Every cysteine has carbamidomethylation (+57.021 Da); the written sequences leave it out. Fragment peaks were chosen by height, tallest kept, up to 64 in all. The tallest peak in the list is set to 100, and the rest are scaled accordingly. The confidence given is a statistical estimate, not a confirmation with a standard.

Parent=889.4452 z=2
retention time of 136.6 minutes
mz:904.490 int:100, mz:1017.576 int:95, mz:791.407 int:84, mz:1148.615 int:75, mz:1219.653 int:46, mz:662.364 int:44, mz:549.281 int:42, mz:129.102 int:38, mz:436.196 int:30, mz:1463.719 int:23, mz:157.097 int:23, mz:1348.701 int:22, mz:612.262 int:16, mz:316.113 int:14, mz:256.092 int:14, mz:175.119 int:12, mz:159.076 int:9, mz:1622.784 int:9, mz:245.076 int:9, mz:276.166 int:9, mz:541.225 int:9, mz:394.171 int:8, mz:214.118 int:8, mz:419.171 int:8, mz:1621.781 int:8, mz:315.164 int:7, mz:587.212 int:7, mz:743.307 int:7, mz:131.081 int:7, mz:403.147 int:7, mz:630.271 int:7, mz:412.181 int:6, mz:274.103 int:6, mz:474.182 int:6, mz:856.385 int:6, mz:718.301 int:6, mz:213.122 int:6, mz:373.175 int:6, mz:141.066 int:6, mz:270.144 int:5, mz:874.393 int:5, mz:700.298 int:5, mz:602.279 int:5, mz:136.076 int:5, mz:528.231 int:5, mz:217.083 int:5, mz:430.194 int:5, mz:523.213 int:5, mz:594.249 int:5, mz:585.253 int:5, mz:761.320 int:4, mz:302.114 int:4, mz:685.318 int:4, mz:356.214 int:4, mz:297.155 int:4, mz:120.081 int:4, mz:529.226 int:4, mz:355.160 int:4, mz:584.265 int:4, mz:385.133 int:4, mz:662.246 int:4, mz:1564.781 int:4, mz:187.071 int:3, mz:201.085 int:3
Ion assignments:
m/z 175.119: y1+
m/z 276.166: y2+
m/z 436.196: y3+
m/z 549.281: y4+
m/z 662.364: y5+
m/z 791.407: y6+
m/z 904.490: y7+
m/z 1017.576: y8+
m/z 1148.615: y9+
m/z 1219.653: y10+
m/z 1348.701: y11+
m/z 1463.719: y12+
m/z 1564.781: y13+
m/z 1621.781: y14+
m/z 157.097: b2+
m/z 214.118: b3+
m/z 315.164: b4+
m/z 430.194: b5+
m/z 630.271: b7+
m/z 874.393: b9+
m/z 419.171: y3-NH3+
m/z 297.155: b4-H2O+
m/z 412.181: b5-H2O+
m/z 541.225: b6-H2O+
m/z 612.262: b7-H2O+
m/z 743.307: b8-H2O+
m/z 856.385: b9-H2O+
m/z 129.102: a2+
m/z 602.279: a7+
m/z 131.081: int. GT-CO
m/z 141.066: int. GT-H2O
m/z 159.076: int. GT
m/z 201.085: int. EA
m/z 217.083: int. TD
m/z 245.076: int. DE
m/z 256.092: int. GTD-H2O
m/z 274.103: int. GTD
m/z 316.113: int. DEA
m/z 356.214: int. LIE
m/z 403.147: int. GTDE
m/z 1622.784: y14+ 13C
Likeliest peptide: GVGTDEAMLIEILCTR - 99%
Mods: only the fixed ones
Theoretical neutral mass: 1776.8750 Da
Bond coverage: 14 of 15
Observed mass: 1776.876 Da

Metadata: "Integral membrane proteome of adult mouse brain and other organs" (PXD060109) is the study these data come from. Sample species: Mus musculus. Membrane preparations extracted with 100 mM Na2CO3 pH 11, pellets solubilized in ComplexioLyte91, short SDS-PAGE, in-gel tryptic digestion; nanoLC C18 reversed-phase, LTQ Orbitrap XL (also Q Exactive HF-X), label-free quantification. Experimental condition: genotype: wild type; material: intestine; extract: integral membrane fraction (carbonate-extracted); time: adult. Proteins were cut into peptides with trypsin.